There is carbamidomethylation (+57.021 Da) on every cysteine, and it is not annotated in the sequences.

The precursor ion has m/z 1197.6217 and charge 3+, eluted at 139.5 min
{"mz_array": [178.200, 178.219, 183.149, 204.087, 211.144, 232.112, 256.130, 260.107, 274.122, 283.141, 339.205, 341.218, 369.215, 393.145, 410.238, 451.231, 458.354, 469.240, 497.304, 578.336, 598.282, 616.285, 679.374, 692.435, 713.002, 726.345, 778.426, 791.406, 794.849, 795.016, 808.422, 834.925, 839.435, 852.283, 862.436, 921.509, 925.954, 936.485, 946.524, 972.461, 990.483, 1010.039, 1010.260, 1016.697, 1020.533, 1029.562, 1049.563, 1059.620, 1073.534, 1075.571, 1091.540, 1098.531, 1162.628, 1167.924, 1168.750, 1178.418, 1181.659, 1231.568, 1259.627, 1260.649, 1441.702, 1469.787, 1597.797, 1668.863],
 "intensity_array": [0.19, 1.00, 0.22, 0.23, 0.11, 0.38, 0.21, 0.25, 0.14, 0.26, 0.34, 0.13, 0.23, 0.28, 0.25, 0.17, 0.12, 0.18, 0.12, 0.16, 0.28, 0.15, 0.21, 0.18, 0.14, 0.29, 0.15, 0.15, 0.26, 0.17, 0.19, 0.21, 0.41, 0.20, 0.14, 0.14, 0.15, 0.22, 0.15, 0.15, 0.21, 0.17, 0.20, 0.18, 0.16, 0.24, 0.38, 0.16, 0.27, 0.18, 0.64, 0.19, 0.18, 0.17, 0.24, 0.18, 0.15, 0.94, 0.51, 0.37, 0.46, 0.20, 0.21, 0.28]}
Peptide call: IKEATM[Oxidation]TAQTPAPIQAPSAILPLPGQSVEQLCVD (confidence 0.90)
Mods: oxidation on M6; Monoisotopic mass: 3589.8372 Da; Precursor mass error: +1.7 ppm; Share of listed intensity explained: 43%; Bonds covered: 11 of 33; Measured neutral mass: 3589.843 Da; Residues the ladder does not order: I1-T7, P11-A12, P13-I14, P17-L21, P22-L23, P24-L31, C32-D34
Interpreted peaks: 1231.568: y(11) | 1091.540: b(10) | 1259.627: b(12) | 1441.702: y(13) | 339.205: int. PIQ | 1668.863: b(16) | 393.145: y(3) | 598.282: int. PGQSVE | 1073.534: b(10)-H2O | 283.141: int. PGQ | 410.238: int. APIQ | 369.215: int. PSAI | 834.925: b(16)(2+) | 990.483: b(9) | 1597.797: b(15) | 256.130: int. APS | 1469.787: b(14) | 469.240: int. PGQSV | 1075.571: b(21)(2+) | 1010.039: b(20)-H2O(2+) | 791.406: b(7) | 616.285: y(5)-H2O | 862.436: b(8)

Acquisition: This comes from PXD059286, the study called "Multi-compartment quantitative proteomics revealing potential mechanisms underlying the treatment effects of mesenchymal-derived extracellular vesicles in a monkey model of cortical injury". This one is from Macaca mulatta. Conditions of this sample: material: depleted plasma; health: cortical injury of primary motor cortex; time: 14 days after injury (before second infusion). The proteins were cleaved with trypsin. For these measurements the instrument was Orbitrap Fusion Lumos and fragmentation was done by HCD.